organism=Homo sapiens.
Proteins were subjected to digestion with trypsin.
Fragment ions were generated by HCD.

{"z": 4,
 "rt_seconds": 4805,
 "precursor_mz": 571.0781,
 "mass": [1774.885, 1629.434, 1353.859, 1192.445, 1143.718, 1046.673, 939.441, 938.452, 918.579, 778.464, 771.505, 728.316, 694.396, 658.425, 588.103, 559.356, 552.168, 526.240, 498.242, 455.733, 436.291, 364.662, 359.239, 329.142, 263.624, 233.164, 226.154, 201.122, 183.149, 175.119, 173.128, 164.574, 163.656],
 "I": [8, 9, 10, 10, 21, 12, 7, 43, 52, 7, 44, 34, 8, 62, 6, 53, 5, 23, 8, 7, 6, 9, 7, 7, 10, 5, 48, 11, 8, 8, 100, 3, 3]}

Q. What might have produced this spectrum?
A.
* SLPGFSHMAPLPKFLVSLALR (0.99)

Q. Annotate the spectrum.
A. a2 (173.128); y1 (175.119); b2 (201.122); int(PK) (226.154); y3 (359.239); int(PLPK) (436.291); int(PGFSH) (526.240); y5 (559.356); y6 (658.425); y19(3+) (694.396); y7 (771.505); y14(2+) (778.464); y8 (918.579); y9 (1046.673); y10 (1143.718); y12 (1353.859)